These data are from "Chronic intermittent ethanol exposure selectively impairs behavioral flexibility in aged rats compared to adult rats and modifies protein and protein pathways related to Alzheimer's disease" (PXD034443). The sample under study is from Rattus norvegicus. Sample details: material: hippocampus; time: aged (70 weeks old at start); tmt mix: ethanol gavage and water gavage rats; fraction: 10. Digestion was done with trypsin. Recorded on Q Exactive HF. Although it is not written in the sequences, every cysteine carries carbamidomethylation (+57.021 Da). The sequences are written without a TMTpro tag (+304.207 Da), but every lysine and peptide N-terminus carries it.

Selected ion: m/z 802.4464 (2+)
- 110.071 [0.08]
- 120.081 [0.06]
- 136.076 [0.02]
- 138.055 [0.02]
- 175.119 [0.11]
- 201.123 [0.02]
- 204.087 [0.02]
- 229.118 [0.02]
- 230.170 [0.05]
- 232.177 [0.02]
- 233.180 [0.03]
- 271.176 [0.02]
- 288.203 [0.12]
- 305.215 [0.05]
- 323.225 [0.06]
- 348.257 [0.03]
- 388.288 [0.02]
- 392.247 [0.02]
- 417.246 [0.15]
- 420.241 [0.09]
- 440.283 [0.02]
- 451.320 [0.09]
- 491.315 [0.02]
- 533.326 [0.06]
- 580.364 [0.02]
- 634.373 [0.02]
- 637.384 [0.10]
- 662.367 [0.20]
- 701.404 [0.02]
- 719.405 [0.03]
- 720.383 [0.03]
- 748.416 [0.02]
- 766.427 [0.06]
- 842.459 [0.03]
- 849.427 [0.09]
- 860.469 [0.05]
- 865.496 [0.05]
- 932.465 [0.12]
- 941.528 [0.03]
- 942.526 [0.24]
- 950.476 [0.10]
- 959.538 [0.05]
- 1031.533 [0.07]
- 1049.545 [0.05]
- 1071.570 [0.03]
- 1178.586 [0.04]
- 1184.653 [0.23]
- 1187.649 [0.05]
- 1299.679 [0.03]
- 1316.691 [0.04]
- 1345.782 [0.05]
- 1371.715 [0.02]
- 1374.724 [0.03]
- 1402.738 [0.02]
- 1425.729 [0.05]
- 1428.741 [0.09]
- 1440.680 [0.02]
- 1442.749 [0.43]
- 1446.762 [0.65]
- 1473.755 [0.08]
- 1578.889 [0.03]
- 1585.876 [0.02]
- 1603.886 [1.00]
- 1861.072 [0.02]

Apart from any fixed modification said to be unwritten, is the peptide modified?
No, nothing to report.

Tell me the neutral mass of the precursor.
1602.878 Da, obtained as 2 × (m/z − 1.00728).

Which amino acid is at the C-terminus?
Arginine [R].

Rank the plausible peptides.
DLEPTVIDEIR (confidence 0.99)

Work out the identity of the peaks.
175.12 y1, 288.20 y2, 417.25 y3, 942.53 y8, 1071.57 y9, 1184.65 y10, 420.24 b1, 533.33 b2, 662.37 b3, 860.47 b5, 959.54 b6, 1187.65 b8, 1316.69 b9, 271.18 y2-NH3, 842.46 b5-H2O, 941.53 b6-H2O, 392.25 a1, 634.37 a3, 1603.89 prec, 305.22 whole tag